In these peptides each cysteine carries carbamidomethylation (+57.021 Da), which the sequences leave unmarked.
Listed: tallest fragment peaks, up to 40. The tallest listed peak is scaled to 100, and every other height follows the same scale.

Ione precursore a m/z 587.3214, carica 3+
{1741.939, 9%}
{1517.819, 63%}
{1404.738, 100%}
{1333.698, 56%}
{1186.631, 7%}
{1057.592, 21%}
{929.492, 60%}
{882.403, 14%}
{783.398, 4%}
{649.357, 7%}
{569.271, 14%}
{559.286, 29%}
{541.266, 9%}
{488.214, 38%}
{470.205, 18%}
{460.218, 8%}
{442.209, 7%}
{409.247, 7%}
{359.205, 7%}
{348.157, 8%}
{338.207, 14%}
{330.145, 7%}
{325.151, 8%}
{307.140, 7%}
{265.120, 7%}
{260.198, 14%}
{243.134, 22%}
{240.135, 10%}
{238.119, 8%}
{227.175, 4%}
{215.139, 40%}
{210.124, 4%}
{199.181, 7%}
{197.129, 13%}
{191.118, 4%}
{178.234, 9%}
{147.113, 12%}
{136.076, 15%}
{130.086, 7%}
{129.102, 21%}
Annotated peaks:
- y1-H2O, 129.102
- y1-NH3, 130.086
- y1, 147.113
- internal LL-CO, 199.181
- a2, 215.139
- internal LL, 227.175
- b2, 243.134
- y2, 260.198
- internal AFE-H2O, 330.145
- b3-H2O, 338.207
- internal AFE, 348.157
- b4-H2O, 409.247
- y8, 929.492
- y9, 1057.592
- y10, 1186.631
- y11, 1333.698
- y12, 1404.738
- y13, 1517.819
Top candidate: ELLAFEKPKDEAELK, 99%
PTMs: none; Chemical formula: C80H130N18O26; Theoretical neutral mass: 1758.9404 Da; Error: +1.1 ppm; Explained intensity: 65%; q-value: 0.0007; Organism: Trichoplusia ni; Precursor neutral mass: 1758.942 Da; Order taken from the database: E1-L2, P8-E13

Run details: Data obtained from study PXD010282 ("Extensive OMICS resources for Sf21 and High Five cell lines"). Species listed for the study: Spodoptera frugiperda and Trichoplusia ni. Recorded for this sample: strain: High Five; material: cells; extract: tryptic peptides, high pH reversed-phase prefractionated; method: MaxQuant Andromeda peak list, HCD FTMS. Protease used: trypsin. Charge deconvolution was applied to those fragments whose charge was readable.